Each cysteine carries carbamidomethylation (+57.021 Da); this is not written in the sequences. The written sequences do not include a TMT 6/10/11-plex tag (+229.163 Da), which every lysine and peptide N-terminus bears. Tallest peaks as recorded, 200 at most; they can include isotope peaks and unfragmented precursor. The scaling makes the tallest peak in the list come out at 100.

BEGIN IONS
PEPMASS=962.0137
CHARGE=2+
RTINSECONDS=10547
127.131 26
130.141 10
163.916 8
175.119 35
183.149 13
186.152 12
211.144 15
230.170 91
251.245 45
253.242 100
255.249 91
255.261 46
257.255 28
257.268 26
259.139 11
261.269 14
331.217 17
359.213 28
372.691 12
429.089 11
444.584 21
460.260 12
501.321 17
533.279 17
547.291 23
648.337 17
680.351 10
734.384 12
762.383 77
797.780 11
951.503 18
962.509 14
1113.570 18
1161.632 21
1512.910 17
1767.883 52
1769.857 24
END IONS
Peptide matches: {"ETSTNPIASIFAWTR": 0.99}
Modified residues: only the fixed ones
Elemental formula: C84[13C]4H136N21[15N]O26
Calculated monoisotopic mass: 1922.0101 Da
Explained intensity: 44%
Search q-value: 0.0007
Organism: Cyprinodon variegatus
Order not shown by the fragments: P6-I7, A8-I10, A12-T14
Matched peaks:
230.170	tag ion
762.383	b5
175.119	y1
359.213	b1
127.131	reporter
547.291	b3
1161.632	y10
951.503	y8
1113.570	b9-NH3
533.279	y4
331.217	a1
648.337	b4
460.260	b2
734.384	a5
259.139	y2-NH3
130.141	reporter
680.351	y5

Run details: Material from Cyprinodon variegatus was analysed. Conditions of this sample: run type: fraction series; material: liver; sex: male; TMT mix: 5 ethinyl estradiol 100 ng/L pools and 5 solvent control (DMSO) pools; time: 7 days exposure. Digested with trypsin. Spectrometer: LTQ Orbitrap Elite.